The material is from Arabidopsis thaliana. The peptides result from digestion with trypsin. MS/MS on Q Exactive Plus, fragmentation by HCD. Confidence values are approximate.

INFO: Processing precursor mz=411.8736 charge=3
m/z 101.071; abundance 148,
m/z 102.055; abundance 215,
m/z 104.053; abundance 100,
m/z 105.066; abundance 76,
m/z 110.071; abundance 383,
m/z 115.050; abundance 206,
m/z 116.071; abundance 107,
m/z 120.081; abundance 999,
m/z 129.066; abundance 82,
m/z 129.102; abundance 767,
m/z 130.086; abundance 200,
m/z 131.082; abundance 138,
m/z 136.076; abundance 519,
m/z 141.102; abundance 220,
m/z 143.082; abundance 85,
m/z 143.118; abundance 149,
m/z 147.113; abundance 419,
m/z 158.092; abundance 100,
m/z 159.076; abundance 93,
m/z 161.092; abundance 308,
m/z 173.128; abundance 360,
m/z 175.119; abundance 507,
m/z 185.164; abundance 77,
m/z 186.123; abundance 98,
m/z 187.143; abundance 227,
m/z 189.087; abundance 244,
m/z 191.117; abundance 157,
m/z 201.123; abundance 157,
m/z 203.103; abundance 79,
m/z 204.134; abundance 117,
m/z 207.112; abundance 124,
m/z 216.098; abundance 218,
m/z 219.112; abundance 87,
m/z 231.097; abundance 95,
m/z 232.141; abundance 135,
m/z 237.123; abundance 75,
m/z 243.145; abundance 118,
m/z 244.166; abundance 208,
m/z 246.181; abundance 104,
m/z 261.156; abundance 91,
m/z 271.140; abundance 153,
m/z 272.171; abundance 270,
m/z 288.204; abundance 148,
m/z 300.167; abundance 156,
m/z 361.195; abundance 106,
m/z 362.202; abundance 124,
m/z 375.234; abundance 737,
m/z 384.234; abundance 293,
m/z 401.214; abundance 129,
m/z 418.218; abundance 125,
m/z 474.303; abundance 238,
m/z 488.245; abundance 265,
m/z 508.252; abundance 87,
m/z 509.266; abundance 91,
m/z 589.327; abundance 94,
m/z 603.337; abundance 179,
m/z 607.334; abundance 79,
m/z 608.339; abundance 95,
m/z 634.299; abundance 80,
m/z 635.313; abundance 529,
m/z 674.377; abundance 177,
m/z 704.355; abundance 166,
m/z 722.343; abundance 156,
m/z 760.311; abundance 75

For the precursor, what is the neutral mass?
Take the m/z, subtract 1.00728, multiply what remains by 3, and you get 1232.599 Da.

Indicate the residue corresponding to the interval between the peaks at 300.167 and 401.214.
Subtraction gives 101.047, which matches the residue mass of threonine (T) (101.048).

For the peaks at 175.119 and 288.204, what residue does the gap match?
The match is leucine or isoleucine (L/I): gap 113.085, residue mass 113.084.

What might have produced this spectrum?
GK[GG]TEDDVSLR
Probability correct: 0.99

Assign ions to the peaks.
mz,ion
102.055,imm. E
158.092,y1-NH3
175.119,y1
272.171,a2
288.204,y2
300.167,b2
375.234,y3
401.214,b3
474.303,y4
589.327,y5
704.355,y6
760.311,b6

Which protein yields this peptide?
RING-type E3 ubiquitin transferase (T7M13.11, Q9SG87), residues 190 to 199; number of other genes with the same peptide: 5.

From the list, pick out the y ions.
y1, y2, y3, y4, y5 and y6.

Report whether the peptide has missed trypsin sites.
No, none.